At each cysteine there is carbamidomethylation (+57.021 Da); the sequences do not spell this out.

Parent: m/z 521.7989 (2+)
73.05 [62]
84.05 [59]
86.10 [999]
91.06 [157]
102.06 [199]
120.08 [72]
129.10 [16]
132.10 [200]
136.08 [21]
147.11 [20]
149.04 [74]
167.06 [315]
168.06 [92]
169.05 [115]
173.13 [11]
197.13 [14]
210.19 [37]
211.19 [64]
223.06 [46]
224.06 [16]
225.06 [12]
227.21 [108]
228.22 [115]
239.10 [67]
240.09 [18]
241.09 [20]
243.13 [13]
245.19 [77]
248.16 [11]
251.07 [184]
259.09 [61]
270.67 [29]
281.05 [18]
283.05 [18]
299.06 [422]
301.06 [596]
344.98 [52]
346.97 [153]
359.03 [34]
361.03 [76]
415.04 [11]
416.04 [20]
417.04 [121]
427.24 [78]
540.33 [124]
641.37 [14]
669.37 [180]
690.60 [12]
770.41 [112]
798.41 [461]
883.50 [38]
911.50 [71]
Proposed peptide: RAQALEELL (0.98)
Precursor error: +1.3 ppm | Share of listed intensity explained: 45% | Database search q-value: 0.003 | Protein: Lysozyme inhibitor LprI-like N-terminal domain-containing protein (CCNA_03089, A0A0H3CBD6) | Location: 127-135 | Neutral mass: 1041.583 Da
Interpreted peaks:
| m/z | ion |
|---|---|
| 84.05 | E-H2O immonium |
| 86.10 | L/I immonium |
| 102.06 | E immonium |
| 132.10 | y1+ |
| 245.19 | y2+ |
| 270.67 | b5++ |
| 427.24 | b4+ |
| 540.33 | b5+ |
| 641.37 | a6+ |
| 669.37 | b6+ |
| 770.41 | a7+ |
| 798.41 | b7+ |
| 883.50 | a8+ |
| 911.50 | b8+ |

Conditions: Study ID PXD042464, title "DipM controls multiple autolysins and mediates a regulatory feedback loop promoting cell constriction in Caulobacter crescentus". The sample material stems from Caulobacter vibrioides. Sample details: strain: NA1000 derivative; material: cells; extract: anti-FLAG co-immunoprecipitation after formaldehyde crosslinking. Proteins were cut into peptides with trypsin. Measured on Q Exactive Plus (HCD).